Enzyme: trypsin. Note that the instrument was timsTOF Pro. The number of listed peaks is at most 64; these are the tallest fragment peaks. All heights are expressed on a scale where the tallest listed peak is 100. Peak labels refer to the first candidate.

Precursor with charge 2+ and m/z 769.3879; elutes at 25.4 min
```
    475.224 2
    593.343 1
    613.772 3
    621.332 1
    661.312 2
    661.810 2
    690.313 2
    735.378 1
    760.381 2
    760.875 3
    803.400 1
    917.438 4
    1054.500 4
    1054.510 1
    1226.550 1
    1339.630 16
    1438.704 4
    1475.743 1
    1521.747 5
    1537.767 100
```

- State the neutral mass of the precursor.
  Mass (neutral) 1536.761 Da, computed as (m/z − 1.00728) × 2.

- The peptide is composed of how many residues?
  It has 14 residues.

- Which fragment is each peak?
  - 475.22: y4
- 613.77: y11++
- 621.33: b6
- 661.31: y12-H2O++
- 661.81: y12-NH3++
- 690.31: y6
- 735.38: b7
- 760.38: p-H2O++
- 760.88: p-NH3++
- 803.40: y7
- 917.44: y8
- 1054.50: y9
- 1226.55: y11
- 1339.63: y12
- 1438.70: y13
- 1537.77: p

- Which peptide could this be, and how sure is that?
  VVLGDHNLNTNEGR
Reliability: very strong
Other possibilities: none close

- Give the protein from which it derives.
  pancreatic elastase (LOC113039478, A0A6P6IZH9, Carassius auratus), residues 83 to 96; it is shared, with other genes numbering 4.

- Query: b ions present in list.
  b6 and b7.

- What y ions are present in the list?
  y4, y6, y7, y8, y9, y11, y12 and y13.